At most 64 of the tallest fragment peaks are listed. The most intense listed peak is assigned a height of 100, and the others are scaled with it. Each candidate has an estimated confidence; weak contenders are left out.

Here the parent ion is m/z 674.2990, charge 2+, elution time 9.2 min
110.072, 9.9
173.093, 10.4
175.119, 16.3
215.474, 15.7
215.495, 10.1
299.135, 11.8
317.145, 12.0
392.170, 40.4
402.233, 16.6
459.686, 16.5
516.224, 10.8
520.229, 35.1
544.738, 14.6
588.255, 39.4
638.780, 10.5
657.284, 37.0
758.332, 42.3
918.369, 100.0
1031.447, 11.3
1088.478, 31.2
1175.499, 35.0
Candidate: ATSGIC(+57.02)THQGC(+57.02)R (prob. 0.99)
Modifications: carbamidomethylation on C6 and carbamidomethylation on C11; Molecular formula: C51H86N20O19S2; Precursor mass error: +1.1 ppm; Matched intensity: 92%; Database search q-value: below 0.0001; Observed mass: 1346.583 Da; Residues whose order the peaks leave open: G10-C11
Ions assigned:
- 110.072: Imm-H
- 173.093: b2
- 175.119: y1
- 299.135: b4-18
- 317.145: b4
- 392.170: y3
- 459.686: y7^2
- 516.224: y8^2
- 520.229: y4
- 544.738: y9^2
- 588.255: y10^2
- 638.780: y11^2
- 657.284: y5
- 758.332: y6
- 918.369: y7
- 1031.447: y8
- 1088.478: y9
- 1175.499: y10

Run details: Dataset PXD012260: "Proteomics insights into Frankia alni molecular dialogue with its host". The origin of the sample is Frankia alni ACN14a. Experimental condition: strain: ACN14a. The protease here was trypsin. Measurements were performed with Q Exactive as the instrument.